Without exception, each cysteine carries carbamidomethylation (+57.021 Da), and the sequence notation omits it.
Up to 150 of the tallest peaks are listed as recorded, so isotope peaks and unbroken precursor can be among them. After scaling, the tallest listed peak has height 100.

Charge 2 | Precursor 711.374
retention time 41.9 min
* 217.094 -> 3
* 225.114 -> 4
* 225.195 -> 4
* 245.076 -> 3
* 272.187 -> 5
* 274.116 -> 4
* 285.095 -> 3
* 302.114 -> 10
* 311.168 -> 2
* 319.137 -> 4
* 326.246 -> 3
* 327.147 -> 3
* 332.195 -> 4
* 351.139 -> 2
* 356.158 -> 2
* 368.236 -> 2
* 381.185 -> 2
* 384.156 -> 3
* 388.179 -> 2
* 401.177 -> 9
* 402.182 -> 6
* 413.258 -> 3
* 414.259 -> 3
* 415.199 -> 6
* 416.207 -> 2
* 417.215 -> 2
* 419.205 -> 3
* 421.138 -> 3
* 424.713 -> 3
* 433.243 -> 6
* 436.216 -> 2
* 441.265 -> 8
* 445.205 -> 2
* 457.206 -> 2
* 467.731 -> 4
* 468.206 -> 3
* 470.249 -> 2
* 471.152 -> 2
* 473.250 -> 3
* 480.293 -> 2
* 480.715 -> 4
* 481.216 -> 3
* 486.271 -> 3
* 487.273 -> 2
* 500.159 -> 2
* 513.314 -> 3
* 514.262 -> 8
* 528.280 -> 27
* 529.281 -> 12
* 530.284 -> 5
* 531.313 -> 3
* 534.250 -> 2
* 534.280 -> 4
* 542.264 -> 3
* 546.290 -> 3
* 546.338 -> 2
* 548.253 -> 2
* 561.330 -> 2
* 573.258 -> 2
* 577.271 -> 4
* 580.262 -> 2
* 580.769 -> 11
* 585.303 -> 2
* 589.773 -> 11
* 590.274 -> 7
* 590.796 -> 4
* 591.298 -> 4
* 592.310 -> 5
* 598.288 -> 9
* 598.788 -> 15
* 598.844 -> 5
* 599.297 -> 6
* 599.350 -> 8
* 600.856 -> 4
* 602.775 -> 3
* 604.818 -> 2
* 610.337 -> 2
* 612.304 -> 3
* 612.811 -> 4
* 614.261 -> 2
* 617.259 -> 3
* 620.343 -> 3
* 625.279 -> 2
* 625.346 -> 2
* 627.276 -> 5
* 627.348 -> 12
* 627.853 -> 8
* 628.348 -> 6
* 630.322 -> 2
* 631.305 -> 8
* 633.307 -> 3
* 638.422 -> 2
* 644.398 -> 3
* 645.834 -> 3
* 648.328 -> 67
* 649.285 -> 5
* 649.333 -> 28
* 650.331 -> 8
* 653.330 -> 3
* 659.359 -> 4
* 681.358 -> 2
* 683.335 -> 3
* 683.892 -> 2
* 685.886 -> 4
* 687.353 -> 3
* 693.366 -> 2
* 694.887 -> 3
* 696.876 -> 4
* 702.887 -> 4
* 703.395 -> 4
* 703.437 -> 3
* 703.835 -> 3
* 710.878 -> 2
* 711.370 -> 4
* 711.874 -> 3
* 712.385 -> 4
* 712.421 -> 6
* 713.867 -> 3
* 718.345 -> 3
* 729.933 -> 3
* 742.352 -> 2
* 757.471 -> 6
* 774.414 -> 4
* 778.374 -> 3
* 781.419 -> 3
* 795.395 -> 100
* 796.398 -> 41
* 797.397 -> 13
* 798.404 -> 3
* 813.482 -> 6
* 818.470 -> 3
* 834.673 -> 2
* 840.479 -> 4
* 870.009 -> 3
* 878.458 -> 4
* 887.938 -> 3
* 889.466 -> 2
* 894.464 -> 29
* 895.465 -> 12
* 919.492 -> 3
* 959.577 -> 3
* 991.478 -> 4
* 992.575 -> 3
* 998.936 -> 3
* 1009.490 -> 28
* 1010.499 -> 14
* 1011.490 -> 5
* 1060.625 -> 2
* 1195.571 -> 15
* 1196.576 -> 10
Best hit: LLWDVFGGTTNAK
Certainty: near certain
Alternative assignments: -
Monoisotopic mass: 1420.7351 Da; Matched intensity: 59%; Backbone bonds with an ion: 8 of 12; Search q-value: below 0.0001; Precursor neutral mass: 1420.733 Da
Fragment ions: y3 = 332.20, y4 = 433.24, y5 = 534.28, y7 = 648.33, y8 = 795.40, y9 = 894.46, y10 = 1009.49, y11 = 1195.57, y11(2+) = 598.29, b3 = 413.26, b4 = 528.28, b5 = 627.35, b6 = 774.41, y7-H2O = 630.32, y7-NH3 = 631.31, y8-NH3 = 778.37, y10-H2O = 991.48, y11-NH3(2+) = 589.77, a5 = 599.35, p(2+) = 711.37, WD-CO internal = 274.12, WD internal = 302.11, TTNA internal = 388.18, WDV internal = 401.18, LWD internal = 415.20, LWDV internal = 514.26, b4 iso1 = 529.28, b4 iso2 = 530.28, y11-NH3(2+) iso1 = 590.27, b5 iso1 = 628.35, y7 iso1 = 649.33, y7 iso2 = 650.33, p(2+) iso1 = 711.87, y8 iso1 = 796.40, y8 iso2 = 797.40, y8 iso3 = 798.40, y9 iso1 = 895.47, y10 iso1 = 1010.50, y11 iso1 = 1196.58

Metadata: The sample originates from Flavobacterium sp. F52. The digest was prepared with trypsin. Run on Orbitrap Fusion.